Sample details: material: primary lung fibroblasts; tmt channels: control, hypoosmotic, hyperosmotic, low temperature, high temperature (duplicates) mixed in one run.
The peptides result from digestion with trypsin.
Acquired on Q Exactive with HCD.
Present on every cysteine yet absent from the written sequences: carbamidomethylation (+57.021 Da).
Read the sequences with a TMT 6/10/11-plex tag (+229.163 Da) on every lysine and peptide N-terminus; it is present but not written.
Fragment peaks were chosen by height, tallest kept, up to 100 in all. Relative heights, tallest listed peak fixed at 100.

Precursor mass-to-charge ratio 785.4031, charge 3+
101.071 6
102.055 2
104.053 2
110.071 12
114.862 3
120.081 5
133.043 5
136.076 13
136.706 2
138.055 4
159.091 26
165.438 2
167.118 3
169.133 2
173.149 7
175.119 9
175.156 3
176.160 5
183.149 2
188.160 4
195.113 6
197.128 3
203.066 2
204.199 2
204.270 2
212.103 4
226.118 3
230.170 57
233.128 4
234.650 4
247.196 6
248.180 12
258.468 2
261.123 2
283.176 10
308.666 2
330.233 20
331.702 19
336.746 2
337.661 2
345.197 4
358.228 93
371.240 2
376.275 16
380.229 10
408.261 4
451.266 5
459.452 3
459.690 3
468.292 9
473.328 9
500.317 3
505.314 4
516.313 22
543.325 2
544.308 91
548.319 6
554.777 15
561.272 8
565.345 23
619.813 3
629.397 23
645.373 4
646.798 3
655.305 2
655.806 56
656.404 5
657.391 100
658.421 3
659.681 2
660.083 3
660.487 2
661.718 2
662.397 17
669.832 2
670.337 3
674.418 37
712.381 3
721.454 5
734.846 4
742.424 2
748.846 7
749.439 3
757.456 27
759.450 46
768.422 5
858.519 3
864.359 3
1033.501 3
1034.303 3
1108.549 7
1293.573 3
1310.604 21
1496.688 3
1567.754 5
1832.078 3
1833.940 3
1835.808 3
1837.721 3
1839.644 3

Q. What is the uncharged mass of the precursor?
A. M = (m/z − 1.00728) × 3 = 2353.187 Da.

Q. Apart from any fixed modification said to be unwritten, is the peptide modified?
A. No, there is none to report.

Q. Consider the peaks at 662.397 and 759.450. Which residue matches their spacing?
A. For a gap of 97.053, the match is proline (P), with residue mass 97.053.

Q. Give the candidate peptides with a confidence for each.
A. DRDLYTDSDWVPPPPPVR, 99%

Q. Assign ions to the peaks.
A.
y1 175.119
y3 371.240
y4 468.292
y4^2 234.650
y5 565.345
y5^2 283.176
y6 662.397
y6^2 331.702
y7 759.450
y7^2 380.229
y8 858.519
b1 345.197
b3^2 308.666
b7 1108.549
b7^2 554.777
b9 1310.604
b9^2 655.806
b10 1496.688
b10^2 748.846
y4-NH3 451.266
y5-NH3 548.319
y6-NH3 645.373
y7-NH3 742.424
b4-NH3 712.381
b9-NH3 1293.573
b9-H2O^2 646.798
Y immonium 136.076
W immonium 159.091
tag ion 230.170

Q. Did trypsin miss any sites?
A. After R2; 1 in total.